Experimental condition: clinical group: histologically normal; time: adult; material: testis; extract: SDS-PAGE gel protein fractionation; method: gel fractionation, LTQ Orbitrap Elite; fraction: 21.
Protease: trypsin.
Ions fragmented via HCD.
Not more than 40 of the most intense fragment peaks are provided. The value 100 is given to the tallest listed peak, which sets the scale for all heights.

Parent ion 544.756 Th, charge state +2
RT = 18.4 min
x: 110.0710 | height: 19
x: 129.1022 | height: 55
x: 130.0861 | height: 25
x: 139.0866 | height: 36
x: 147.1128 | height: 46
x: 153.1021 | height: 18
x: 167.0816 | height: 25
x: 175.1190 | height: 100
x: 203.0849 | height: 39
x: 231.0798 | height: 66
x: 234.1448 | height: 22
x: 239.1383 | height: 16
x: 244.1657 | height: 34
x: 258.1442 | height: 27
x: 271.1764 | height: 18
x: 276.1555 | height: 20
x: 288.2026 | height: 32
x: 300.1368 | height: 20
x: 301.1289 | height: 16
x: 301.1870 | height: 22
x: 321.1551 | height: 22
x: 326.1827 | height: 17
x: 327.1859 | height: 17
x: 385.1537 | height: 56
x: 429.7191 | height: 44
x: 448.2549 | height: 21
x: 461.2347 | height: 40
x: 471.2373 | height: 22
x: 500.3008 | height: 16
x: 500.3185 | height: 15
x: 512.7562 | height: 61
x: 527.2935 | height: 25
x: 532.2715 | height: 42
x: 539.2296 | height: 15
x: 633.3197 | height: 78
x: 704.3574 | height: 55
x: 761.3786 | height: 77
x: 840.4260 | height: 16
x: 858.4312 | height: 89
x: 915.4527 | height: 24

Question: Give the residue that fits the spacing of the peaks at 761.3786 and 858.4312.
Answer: The spacing of 97.0526 matches proline (P), whose residue mass is 97.0528.

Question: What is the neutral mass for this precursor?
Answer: Result 1087.497 Da; calc: (m/z − 1.00728) × 2.

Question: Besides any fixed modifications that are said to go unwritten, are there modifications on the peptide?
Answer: Yes, modified as follows: acetylation on the N-terminus.

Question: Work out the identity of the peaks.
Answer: 147.11 (y1 +K); 276.16 (y2 +E); 461.23 (y5 +GGA); 532.27 (y6 +A); 633.32 (y7 +T); 704.36 (y8 +A); 761.38 (y9 +G); 858.43 (y10 +P); 429.72 (y10++); 915.45 (y11 +G); 231.08 (b2 +[Acetyl]-MG); 385.15 (b4 +PG); 129.10 (y1-H2O); 130.09 (y1-NH3); 258.14 (y2-H2O); 840.43 (y10-H2O); 539.23 (b6-H2O); 203.08 (a2); 300.14 (a3)

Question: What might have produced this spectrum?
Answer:
1. [Acetyl]-MGPGATAGGAEK	0.99

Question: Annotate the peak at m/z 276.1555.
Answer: The peak at m/z 276.1555 is y2: the last 2 residues (EK), charge 1+.

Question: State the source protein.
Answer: Ras-related protein Rab-1A (RAB1A, P62820), residues 176 to 187.

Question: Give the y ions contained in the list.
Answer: y1, y2, y5, y6, y7, y8, y9, y10 and y11.